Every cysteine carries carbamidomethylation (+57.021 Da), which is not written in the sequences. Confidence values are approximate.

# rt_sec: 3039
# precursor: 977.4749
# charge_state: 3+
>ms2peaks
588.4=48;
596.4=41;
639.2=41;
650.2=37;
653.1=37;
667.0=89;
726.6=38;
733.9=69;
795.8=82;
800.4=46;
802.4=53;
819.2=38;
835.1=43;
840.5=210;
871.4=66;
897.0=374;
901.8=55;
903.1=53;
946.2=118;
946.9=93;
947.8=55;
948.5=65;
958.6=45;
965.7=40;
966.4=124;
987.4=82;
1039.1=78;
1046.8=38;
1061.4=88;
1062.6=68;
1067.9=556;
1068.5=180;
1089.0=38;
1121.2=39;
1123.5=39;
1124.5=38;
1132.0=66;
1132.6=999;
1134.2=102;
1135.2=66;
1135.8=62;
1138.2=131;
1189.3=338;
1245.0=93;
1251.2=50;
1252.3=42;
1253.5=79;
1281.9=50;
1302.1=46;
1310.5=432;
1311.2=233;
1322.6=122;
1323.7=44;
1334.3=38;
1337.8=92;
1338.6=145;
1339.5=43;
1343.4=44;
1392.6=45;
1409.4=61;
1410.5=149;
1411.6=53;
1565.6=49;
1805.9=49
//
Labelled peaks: 667.0 = b5, 795.8 = b13-18^2, 835.1 = y6, 840.5 = y13^2, 897.0 = y14^2, 946.9 = y15^2, 966.4 = y16-17^2 or y16-18^2, 1039.1 = b8, 1061.4 = y8, 1062.6 = y8+i, 1067.9 = y17^2, 1121.2 = b9-17, 1132.6 = y18^2, 1138.2 = b9, 1189.3 = y19^2, 1251.2 = b10, 1252.3 = b10+i, 1310.5 = y21^2, 1322.6 = y10, 1323.7 = y10+i, 1565.6 = y12
Leading candidate: FYDQIEWGVLNNEFNPEFQHYIK
P(correct): 99%
Modifications: none; Elemental formula: C139H188N32O39; Monoisotopic mass: 2929.3711 Da; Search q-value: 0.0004; Order taken from the database: F1-Y2, D3-Q4, W7-G8, N12-E13, F14-N15, P16-E17, F18-K23

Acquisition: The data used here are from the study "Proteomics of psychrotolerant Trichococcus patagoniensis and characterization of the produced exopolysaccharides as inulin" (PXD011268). The sample was obtained from Trichococcus patagoniensis. The sample: strain: DSM 18806T; material: cells; treatment: growth at 30 °C; extract: French press lysate, in-gel tryptic digest; fraction: gel slice a. Protease: trypsin. Measured on LTQ Orbitrap (CID). Fragment m/z values are accurate only to about 0.5.